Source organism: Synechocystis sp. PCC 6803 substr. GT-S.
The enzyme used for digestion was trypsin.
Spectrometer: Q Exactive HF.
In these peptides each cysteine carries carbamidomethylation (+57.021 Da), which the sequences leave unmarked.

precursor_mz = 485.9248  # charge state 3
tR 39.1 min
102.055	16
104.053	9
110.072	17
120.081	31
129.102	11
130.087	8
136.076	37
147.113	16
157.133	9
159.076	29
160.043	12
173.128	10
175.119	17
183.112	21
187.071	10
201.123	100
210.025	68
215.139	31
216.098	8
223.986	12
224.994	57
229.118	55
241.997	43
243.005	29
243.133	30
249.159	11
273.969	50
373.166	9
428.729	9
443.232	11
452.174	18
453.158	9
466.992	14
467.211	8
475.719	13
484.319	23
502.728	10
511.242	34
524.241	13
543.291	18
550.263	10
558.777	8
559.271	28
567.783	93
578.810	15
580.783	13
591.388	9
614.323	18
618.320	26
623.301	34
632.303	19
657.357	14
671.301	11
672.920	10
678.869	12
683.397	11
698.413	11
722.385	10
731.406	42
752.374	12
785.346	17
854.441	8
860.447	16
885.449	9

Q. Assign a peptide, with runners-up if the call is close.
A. EVAASLYQSGFRK (very high)

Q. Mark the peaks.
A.
- a2, 201.123
- b2, 229.118
- imm Y, 136.076
- imm F, 120.081
- y9++, 543.291
- y11++, 614.323
- a1, 102.055
- y1, 147.113
- y10++, 578.810
- y7++, 443.232
- y1-H2O, 129.102
- y6, 722.385
- y7, 885.449
- y1-NH3, 130.087

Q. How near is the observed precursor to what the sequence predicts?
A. That is an error of +0.5 ppm, since the calculated m/z is 485.9245.

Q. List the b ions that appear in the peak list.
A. b2.

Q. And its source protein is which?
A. Creatinine amidohydrolase (slr0596, P74740), residues 106 to 118.

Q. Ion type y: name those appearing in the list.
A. y1, y6, y7, y9, y10 and y11.